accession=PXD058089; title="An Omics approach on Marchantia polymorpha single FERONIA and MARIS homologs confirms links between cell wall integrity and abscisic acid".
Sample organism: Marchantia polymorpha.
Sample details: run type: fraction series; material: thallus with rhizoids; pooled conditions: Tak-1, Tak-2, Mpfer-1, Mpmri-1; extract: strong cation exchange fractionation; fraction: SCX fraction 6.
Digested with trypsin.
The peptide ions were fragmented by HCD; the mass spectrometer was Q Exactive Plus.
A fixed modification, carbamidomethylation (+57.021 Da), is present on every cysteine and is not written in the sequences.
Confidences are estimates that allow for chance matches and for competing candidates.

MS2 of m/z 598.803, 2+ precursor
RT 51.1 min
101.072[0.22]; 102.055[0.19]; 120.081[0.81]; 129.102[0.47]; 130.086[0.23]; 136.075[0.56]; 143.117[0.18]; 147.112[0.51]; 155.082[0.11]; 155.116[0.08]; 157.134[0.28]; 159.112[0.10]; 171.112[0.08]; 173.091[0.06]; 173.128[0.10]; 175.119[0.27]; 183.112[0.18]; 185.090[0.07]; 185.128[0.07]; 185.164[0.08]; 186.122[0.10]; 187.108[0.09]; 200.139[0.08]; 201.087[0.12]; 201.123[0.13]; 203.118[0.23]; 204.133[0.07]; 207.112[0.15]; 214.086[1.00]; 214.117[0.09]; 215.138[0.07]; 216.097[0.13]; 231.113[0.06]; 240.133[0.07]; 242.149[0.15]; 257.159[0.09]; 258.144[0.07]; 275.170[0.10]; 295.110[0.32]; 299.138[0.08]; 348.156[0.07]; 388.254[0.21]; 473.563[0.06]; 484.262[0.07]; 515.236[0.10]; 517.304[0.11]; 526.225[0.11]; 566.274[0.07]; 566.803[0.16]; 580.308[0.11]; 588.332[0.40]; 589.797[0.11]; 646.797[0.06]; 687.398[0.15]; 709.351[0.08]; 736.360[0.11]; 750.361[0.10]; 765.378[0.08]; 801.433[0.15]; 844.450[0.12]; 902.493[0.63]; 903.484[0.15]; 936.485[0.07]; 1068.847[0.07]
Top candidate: FM(ox)TNVAELQK (confidence 99%)
Modifications: oxidation on M2
Elemental formula: C52H85N13O17S
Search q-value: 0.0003
Order not shown by the fragments: F1-M2, A6-E7
Labelled peaks: y1 = 147.11, y2 = 275.17, y3 = 388.25, y5 = 588.33, y6 = 687.40, y7 = 801.43, y8 = 902.49, b2 = 295.11, y1-H2O = 129.10, y1-NH3 = 130.09, y2-H2O = 257.16, y2-NH3 = 258.14, b2-CH4SO = 231.11, parent-CH4SO²⁺ = 566.80, parent-H2O²⁺ = 589.80, immonium Q = 101.07, immonium E = 102.06, immonium F = 120.08